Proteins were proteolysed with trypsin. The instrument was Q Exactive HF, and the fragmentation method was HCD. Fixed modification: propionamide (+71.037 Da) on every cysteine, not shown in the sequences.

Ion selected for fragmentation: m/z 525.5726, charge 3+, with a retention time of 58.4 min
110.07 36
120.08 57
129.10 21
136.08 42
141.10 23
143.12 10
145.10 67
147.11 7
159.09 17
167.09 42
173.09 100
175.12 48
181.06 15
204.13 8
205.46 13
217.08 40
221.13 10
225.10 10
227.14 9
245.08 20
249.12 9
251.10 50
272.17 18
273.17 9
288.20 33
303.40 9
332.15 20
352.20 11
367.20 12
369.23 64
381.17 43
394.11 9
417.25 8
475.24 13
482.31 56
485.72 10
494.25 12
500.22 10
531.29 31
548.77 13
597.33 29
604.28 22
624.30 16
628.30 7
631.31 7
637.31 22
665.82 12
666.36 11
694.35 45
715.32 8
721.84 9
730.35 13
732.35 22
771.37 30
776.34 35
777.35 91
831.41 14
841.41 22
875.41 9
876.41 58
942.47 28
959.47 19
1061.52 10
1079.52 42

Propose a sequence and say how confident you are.
DEFSHQVQEWNR
Estimated probability: 0.99

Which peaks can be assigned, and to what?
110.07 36 imm H
120.08 57 imm F
129.10 21 n/a
136.08 42 n/a
141.10 23 n/a
143.12 10 n/a
145.10 67 n/a
147.11 7 n/a
159.09 17 imm W
167.09 42 n/a
173.09 100 n/a
175.12 48 y1
181.06 15 n/a
204.13 8 n/a
205.46 13 n/a
217.08 40 a2
221.13 10 n/a
225.10 10 n/a
227.14 9 n/a
245.08 20 b2
249.12 9 n/a
251.10 50 n/a
272.17 18 n/a
273.17 9 n/a
288.20 33 n/a
303.40 9 n/a
332.15 20 n/a
352.20 11 n/a
367.20 12 n/a
369.23 64 n/a
381.17 43 n/a
394.11 9 n/a
417.25 8 n/a
475.24 13 y3
482.31 56 n/a
485.72 10 n/a
494.25 12 n/a
500.22 10 FSHQ internal
531.29 31 n/a
548.77 13 y8^2
597.33 29 n/a
604.28 22 y4
624.30 16 n/a
628.30 7 n/a
631.31 7 n/a
637.31 22 n/a
665.82 12 y10^2
666.36 11 n/a
694.35 45 n/a
715.32 8 y5-17
721.84 9 y11-17^2
730.35 13 y11^2
732.35 22 y5
771.37 30 n/a
776.34 35 n/a
777.35 91 n/a
831.41 14 y6
841.41 22 n/a
875.41 9 n/a
876.41 58 n/a
942.47 28 n/a
959.47 19 y7
1061.52 10 n/a
1079.52 42 n/a

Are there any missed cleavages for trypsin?
Zero missed sites.

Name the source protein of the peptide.
Transcription elongation factor SPT6 (SUPT6H, Q7KZ85), residues 696 to 707.

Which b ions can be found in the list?
b2.